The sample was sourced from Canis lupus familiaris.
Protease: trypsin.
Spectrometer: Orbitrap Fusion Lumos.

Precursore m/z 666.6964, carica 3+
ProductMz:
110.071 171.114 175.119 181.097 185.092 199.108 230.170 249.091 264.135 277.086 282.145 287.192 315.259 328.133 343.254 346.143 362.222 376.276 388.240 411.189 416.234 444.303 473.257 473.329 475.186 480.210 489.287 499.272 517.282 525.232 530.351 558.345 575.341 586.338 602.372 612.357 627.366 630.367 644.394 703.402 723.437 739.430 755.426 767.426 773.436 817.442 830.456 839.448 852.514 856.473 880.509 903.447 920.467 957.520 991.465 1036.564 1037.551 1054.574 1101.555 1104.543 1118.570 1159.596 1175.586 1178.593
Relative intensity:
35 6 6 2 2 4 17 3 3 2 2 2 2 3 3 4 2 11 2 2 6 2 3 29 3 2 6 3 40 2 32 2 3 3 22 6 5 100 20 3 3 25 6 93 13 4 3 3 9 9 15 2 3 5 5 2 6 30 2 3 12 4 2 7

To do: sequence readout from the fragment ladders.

With a charge of 3+, the precursor at m/z 666.6964 amounts to 1997.067 Da as a neutral molecule.

y series read C-terminus first; origin at water plus a proton (19.018):
y1 376.276: +357.258 = K(+229.16)
y2 473.329: +97.053 = P
y3 530.351: +57.022 = G
y4 644.394: +114.043 = N
y5 773.436: +129.042 = E
y6 920.467: +147.031 = M(+15.99)
y8 1118.570: +198.103 = maybe P + T; order not shown
Mass difference, last y ion to MH+: 879.50 = an unresolved gap

b-ion ladder, read starting at the N-terminus, from a single proton (1.007):
b1 287.192: +286.185 = G with the terminal +229.16
b2 416.234: +129.042 = E
b3 517.282: +101.048 = T
b4 630.367: +113.085 = L/I
b5 767.426: +137.059 = H
b6 880.509: +113.083 = L/I

From these steps alone: (+229.16)-GETLHL(198.103 Da)M(+15.99)ENGPK(+229.16). Each L may be isoleucine.

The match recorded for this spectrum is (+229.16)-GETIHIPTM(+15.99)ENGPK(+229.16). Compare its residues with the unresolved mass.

- PT: calculated 198.100, observed 198.103
Total: 1997.066 Da calculated, 1997.067 Da from the precursor.

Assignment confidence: 99%
Marked peaks: 376.276 = y1 +K(+229.16); 473.329 = y2 +P; 530.351 = y3 +G; 644.394 = y4 +N; 773.436 = y5 +E; 920.467 = y6 +M(+15.99); 1118.570 = y8 +PT; 287.192 = b1 +(+229.16)-G; 416.234 = b2 +E; 517.282 = b3 +T; 630.367 = b4 +I; 767.426 = b5 +H; 880.509 = b6 +I; 489.287 = b7²⁺ +P; 627.366 = y4-NH3; 755.426 = y5-H2O; 856.473 = y6-CH4SO; 903.447 = y6-NH3; 957.520 = y7-CH4SO; 1054.574 = y8-CH4SO; 1101.555 = y8-NH3; 499.272 = b3-H2O; 612.357 = b4-H2O; 388.240 = a2; 602.372 = a4; 739.430 = a5; 852.514 = a6; 171.114 = internal PT-CO; 181.097 = internal PT-H2O; 199.108 = internal PT; 249.091 = internal TM(+15.99); 277.086 = internal M(+15.99)E; 328.133 = internal PTM(+15.99)-H2O; 346.143 = internal PTM(+15.99); 475.186 = internal PTM(+15.99)E; 110.071 = immonium H; 230.170 = tag ion